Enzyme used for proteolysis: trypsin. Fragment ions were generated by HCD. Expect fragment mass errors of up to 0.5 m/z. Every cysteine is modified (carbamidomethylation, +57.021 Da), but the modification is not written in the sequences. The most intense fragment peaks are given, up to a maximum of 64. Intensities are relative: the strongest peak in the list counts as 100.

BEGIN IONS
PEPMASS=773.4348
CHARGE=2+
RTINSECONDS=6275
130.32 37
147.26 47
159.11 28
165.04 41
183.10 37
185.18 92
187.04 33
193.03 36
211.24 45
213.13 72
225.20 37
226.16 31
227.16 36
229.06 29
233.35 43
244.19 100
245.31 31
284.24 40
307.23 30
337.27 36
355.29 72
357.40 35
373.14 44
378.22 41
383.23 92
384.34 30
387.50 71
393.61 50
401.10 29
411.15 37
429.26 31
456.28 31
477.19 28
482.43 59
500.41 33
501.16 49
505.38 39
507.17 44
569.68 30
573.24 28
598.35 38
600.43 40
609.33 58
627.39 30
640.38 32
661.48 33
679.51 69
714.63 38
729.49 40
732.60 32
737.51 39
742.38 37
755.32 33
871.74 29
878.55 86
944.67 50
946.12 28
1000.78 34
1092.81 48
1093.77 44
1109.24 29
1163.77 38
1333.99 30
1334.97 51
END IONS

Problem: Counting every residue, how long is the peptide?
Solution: 14 residues long.

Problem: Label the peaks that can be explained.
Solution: y5 = 600.43 | y7 = 878.55 | y9 = 1092.81 | y10 = 1163.77 | y12 = 1333.99 | b2 = 213.13 | b3 = 284.24 | b4 = 383.23 | y10-H2O++ = 573.24 | a2 = 185.18 | b4 iso1 = 384.34

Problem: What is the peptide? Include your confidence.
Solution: IVAVADVYDALIQR
Reliability: 0.99

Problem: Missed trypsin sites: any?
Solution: No, none.

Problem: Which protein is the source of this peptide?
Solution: GGDEF family protein (DR_A0342, Q9RYH1), residues 602 to 615.